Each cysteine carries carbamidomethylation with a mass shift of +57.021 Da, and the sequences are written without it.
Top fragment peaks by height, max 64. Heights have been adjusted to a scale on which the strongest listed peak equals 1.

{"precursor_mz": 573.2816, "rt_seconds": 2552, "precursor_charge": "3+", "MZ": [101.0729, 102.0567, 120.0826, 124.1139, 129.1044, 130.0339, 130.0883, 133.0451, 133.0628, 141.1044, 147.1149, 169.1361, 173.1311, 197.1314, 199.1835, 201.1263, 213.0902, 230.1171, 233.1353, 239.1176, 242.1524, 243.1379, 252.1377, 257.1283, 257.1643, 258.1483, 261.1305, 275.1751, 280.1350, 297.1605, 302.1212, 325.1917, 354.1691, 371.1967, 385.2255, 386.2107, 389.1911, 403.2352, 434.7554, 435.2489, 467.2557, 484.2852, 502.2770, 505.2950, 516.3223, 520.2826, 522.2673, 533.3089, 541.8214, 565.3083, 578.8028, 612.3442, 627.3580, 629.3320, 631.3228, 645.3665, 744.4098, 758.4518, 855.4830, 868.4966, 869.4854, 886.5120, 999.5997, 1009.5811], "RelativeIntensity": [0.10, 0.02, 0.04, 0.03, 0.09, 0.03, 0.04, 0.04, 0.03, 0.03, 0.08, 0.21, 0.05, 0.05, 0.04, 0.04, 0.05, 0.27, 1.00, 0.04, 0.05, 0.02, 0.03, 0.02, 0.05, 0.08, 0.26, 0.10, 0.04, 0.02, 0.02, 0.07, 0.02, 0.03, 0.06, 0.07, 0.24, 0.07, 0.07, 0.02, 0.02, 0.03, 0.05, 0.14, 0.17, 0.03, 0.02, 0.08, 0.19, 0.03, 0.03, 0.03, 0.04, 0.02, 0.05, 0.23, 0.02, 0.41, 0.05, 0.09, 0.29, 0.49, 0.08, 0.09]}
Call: THFKLEVPGM(+15.99)TACPN - moderate, 70% / THFKLEVP(+15.99)GMTACPN - very weak, 15%
These differ only in where the modification sits.
Measured neutral mass: 1716.823 Da
Ions assigned for the leading candidate:
ion	m/z
immonium E	102.0567
immonium F	120.0826
immonium C(cam)	133.0451
y1	133.0628
y2-NH3	213.0902
y2	230.1171
b2	239.1176
b10(2+)	578.8028
b11(2+)	629.3320
b7	855.4830

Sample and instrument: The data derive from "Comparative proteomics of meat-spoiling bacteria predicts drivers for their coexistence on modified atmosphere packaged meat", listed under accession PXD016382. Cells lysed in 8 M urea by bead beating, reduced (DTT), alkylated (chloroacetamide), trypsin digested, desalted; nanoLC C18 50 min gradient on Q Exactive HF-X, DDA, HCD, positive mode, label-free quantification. Experimental condition: material: bacterial cells; medium: meat simulation medium; time: exponential growth phase. Digestion protease: trypsin. For these measurements the instrument was Q Exactive HF-X and fragmentation was done by HCD.